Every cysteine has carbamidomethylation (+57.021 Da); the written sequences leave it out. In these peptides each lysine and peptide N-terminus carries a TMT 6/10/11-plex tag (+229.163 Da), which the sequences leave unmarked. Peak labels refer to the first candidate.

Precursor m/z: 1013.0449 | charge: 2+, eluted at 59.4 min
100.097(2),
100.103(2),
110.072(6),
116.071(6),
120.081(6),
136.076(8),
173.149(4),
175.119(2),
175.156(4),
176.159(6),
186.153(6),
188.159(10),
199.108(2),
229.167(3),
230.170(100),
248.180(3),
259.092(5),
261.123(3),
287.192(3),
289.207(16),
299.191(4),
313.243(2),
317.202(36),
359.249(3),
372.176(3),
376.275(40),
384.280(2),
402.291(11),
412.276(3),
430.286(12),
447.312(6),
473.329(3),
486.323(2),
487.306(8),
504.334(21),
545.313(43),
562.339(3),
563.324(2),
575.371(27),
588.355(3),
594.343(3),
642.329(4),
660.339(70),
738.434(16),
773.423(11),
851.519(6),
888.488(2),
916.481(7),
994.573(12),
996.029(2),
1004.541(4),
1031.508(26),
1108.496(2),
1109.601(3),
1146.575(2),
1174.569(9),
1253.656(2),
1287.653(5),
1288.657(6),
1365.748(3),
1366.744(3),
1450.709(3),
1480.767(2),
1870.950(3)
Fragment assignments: 376.275 -> y1; 504.334 -> y2; 575.371 -> y3; 738.434 -> y4; 851.519 -> y5; 994.573 -> y6; 1109.601 -> y7; 1365.748 -> y9; 1480.767 -> y10; 317.202 -> b1; 430.286 -> b2; 545.313 -> b3; 660.339 -> b4; 773.423 -> b5; 916.481 -> b6; 1031.508 -> b7; 1174.569 -> b8; 1287.653 -> b9; 1450.709 -> b10; 359.249 -> y1-NH3; 486.323 -> y2-H2O; 487.306 -> y2-NH3; 412.276 -> b2-H2O; 642.329 -> b4-H2O; 289.207 -> a1; 402.291 -> a2; 888.488 -> a6; 1146.575 -> a8; 259.092 -> internal E(+14.02)D; 372.176 -> internal DLE(+14.02); 136.076 -> Y immonium; 230.170 -> tag ion; 1288.657 -> b9 iso1; 1366.744 -> y9 iso1
Assignment: SIDDLE(+14.02)DE(+14.02)LYAQK
Certainty: 90%
Modified residues: methylation on E6 and methylation on E8; Elemental formula: C84[13C]8H147N17[15N]2O31; Theoretical neutral mass: 2024.0719 Da; Error: +1.6 ppm; Intensity explained: 83%; Bond coverage: 12 of 12

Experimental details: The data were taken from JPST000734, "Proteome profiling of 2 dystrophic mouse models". The sample under study is from Mus musculus. Conditions of this sample: strain: C57BL/6 background; material: tibialis anterior muscle; health: mixed: healthy and Duchenne muscular dystrophy models; time: 16 weeks of age; multiplexed genotypes: wild type, mdx, mdx52 (3 mice each); fraction: IEF fraction 11. Digestion enzyme: trypsin. Measured on Q Exactive (HCD).